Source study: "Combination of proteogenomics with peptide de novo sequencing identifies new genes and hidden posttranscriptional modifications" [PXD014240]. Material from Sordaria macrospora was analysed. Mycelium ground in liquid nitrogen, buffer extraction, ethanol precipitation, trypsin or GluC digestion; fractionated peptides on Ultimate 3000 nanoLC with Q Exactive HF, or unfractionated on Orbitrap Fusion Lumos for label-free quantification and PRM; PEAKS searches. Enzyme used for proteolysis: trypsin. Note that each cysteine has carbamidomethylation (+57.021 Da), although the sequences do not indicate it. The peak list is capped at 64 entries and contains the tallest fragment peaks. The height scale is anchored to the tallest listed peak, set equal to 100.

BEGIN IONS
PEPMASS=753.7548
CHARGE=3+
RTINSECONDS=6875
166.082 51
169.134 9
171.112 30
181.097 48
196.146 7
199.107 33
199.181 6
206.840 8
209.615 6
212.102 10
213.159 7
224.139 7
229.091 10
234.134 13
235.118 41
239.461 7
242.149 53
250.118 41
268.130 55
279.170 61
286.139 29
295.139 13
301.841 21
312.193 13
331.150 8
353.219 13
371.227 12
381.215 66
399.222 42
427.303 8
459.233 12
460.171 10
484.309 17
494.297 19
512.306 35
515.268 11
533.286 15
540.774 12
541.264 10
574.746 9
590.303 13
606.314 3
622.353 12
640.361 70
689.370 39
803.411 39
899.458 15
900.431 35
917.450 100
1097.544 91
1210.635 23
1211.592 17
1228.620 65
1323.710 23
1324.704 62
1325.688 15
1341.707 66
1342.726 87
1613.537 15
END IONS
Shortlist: {"HPNLAGVNNPTIIPTSLLQLF": "90%"}
Modified residues: none
Chemical formula: C104H167N27O29
Monoisotopic mass: 2258.2423 Da
Share of listed intensity explained: 72%
Backbone bonds with an ion: 9 of 20
Annotated peaks: b3-H2O++ at 166.082, int. PT-CO at 171.112, int. PT-H2O at 181.097, int. PT at 199.107, int. PN at 212.102, int. NN at 229.091, b2 at 235.118, int. LQ at 242.149, int. PTS-H2O at 268.130, y2 at 279.170, int. PTS at 286.139, int. PTI at 312.193, b3-H2O at 331.150, int. IPTS at 399.222, b9++ at 459.233, int. PTSLL at 512.306, b5-H2O at 515.268, b5 at 533.286, b6 at 590.303, b12-NH3++ at 606.314, int. PTSLLQ at 640.361, b7 at 689.370, b8 at 803.411, b9-H2O at 899.458, b9-NH3 at 900.431, b9 at 917.450, b11-H2O at 1097.544, b12-H2O at 1210.635, b12 at 1228.620, b13-H2O at 1323.710, b13-NH3 at 1324.704, b13 at 1341.707